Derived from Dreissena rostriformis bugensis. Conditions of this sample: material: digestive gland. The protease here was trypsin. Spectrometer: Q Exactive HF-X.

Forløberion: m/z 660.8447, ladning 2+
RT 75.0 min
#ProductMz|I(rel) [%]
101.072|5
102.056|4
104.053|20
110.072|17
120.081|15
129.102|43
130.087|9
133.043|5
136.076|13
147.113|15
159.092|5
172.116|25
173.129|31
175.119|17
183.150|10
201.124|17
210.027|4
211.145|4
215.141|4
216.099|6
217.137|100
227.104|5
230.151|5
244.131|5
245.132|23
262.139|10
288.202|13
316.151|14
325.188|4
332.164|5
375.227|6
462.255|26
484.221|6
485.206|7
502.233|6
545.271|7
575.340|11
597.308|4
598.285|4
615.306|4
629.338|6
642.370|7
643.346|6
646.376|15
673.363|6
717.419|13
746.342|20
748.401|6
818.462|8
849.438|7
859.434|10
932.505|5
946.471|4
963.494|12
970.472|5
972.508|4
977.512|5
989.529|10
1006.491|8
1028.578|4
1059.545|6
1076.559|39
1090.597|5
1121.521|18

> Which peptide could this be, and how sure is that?
TEMDRLISLDK, high, 99%

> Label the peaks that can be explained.
imm E (102.056), imm M (104.053), y1-H2O (129.102), y1-NH3 (130.087), y1 (147.113), y2-H2O (244.131), y2 (262.139), y3 (375.227), y4 (462.255), y5 (575.340), b6 (746.342), b7 (859.434), b8 (946.471), b9 (1059.545), y9 (1090.597)

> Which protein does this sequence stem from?
Aquaporin (DPMN_027540, A0A9D4LUJ6, Dreissena polymorpha), residues 2 to 12.

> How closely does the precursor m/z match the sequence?
The mass error is -0.5 ppm, as the calculated m/z is 660.8450.